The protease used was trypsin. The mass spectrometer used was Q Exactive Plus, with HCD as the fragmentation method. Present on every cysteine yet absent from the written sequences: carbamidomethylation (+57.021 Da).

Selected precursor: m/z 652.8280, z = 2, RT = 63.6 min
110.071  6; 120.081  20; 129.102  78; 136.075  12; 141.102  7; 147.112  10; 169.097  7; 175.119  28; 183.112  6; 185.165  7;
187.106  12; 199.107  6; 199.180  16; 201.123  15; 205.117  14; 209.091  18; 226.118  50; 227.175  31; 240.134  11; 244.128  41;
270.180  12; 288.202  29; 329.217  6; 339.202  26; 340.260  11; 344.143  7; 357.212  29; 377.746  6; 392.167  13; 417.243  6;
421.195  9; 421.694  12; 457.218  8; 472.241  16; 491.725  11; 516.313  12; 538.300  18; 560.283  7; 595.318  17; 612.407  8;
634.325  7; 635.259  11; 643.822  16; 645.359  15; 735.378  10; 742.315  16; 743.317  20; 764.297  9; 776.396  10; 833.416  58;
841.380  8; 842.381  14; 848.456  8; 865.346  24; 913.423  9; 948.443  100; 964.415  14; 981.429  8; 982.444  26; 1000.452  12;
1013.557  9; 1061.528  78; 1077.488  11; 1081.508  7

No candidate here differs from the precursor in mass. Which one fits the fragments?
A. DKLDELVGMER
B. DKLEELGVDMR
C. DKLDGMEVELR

C, namely DKLDGMEVELR. Matched b and y ions: 8 for A, 7 for B and 13 for C.

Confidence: almost certain
Ion assignments: 175.119 y1 +R, 288.202 y2 +L, 417.243 y3 +E, 516.313 y4 +V, 645.359 y5 +E, 776.396 y6 +M, 833.416 y7 +G, 948.443 y8 +D, 1061.528 y9 +L, 595.318 y10++ +K, 244.128 b2 +DK, 357.212 b3 +L, 472.241 b4 +D, 226.118 b2-H2O, 339.202 b3-H2O, 329.217 a3, 643.822 parent-H2O++